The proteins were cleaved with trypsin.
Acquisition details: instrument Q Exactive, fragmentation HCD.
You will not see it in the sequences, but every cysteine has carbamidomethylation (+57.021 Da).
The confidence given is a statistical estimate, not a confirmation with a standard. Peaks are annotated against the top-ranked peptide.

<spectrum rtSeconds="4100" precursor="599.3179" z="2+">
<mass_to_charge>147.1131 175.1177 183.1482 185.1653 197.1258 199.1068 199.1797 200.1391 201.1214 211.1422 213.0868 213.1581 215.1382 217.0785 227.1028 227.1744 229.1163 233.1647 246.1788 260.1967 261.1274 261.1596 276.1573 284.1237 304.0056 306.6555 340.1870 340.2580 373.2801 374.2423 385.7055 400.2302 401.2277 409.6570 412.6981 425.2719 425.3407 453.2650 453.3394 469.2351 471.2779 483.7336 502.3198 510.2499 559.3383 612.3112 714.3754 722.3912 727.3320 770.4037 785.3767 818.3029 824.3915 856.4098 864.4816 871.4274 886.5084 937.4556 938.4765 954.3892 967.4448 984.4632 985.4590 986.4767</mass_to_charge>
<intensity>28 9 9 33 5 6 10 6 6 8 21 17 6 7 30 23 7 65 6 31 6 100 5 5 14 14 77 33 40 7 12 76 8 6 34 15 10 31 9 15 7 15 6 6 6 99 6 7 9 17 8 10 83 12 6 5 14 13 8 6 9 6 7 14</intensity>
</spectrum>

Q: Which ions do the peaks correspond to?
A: 175.1177: y1+, 400.2302: y3+, 612.3112: y5+, 306.6555: y5++, 727.3320: y6+, 824.3915: y7+, 412.6981: y7++, 937.4556: y8+, 469.2351: y8++, 261.1596: b2+, 374.2423: b3+, 233.1647: a2+, 183.1482: int(LP-CO), 211.1422: int(LP), 213.0868: int(PD)

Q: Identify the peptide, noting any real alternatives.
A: LFLPDPDPQR
Confidence in the match: 99%

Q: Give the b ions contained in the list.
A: b2 and b3.

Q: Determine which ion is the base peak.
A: The peak at m/z 261.1596 comes from b2+, that is, the first 2 residues (LF), charge 1+.

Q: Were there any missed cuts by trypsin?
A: No missed cleavages.